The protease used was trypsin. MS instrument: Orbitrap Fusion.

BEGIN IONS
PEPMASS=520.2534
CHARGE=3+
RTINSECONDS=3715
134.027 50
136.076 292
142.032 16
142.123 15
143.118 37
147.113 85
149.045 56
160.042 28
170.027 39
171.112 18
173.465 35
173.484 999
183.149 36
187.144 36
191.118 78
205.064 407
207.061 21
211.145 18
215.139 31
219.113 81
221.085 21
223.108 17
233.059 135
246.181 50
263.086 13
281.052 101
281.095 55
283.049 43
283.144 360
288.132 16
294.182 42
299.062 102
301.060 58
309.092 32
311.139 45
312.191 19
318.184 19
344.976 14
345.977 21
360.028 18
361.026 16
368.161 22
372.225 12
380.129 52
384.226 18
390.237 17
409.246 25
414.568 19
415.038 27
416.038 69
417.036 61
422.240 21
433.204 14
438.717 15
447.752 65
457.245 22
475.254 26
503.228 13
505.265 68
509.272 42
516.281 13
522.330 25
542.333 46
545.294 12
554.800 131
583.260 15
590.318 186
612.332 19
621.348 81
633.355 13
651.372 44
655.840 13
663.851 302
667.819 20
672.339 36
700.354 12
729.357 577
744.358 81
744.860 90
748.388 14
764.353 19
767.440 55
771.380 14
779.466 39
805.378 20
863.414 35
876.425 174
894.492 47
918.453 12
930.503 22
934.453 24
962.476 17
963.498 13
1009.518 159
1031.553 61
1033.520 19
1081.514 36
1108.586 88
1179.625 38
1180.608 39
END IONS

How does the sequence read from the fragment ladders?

Neutral precursor mass: 1557.738 Da, from m/z 520.2534 at charge 3+.

The y-ion series, read from the C-terminus, with a start of 19.018 (water plus a proton):
y1 147.113: +128.095 = K
y2 246.181: +99.068 = V
y3 409.246: +163.065 = Y
y4 522.330: +113.084 = L/I
y5 651.372: +129.042 = E
y6 779.466: +128.094 = K
y7 894.492: +115.026 = D
y8 1009.518: +115.026 = D
y9 1108.586: +99.068 = V
y10 1179.625: +71.039 = A
From the final y ion to the whole peptide (MH+): 379.12 = residues left unassigned

b-ion series, N-terminus onward, starting at 1.007 (a proton):
b2 233.059: +232.052 = a gap, perhaps A + C(+58.01)
b3 380.129: +147.070 = F

Putting the steps together: <232.052>FAVDDKELYVK. This is not a full sequence. Any L could be I.

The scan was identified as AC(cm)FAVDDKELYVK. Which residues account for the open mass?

232.052 Da is AC(cm), whose residues add up to 232.052.
The whole peptide comes to 1557.738 Da, against 1557.738 measured.

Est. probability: 99%
Assigned peaks:
* 136.076 = immonium Y
* 147.113 = y1
* 205.064 = a2
* 233.059 = b2
* 246.181 = y2
* 318.184 = int FAV
* 380.129 = b3
* 390.237 = y6^2
* 409.246 = y3
* 447.752 = y7^2
* 505.265 = y8^2
* 522.330 = y4
* 554.800 = y9^2
* 590.318 = y10^2
* 633.355 = y5-H2O
* 651.372 = y5
* 663.851 = y11^2
* 744.358 = y12^2
* 744.860 = y12^2 M+1
* 779.466 = y6
* 894.492 = y7
* 1009.518 = y8
* 1108.586 = y9
* 1179.625 = y10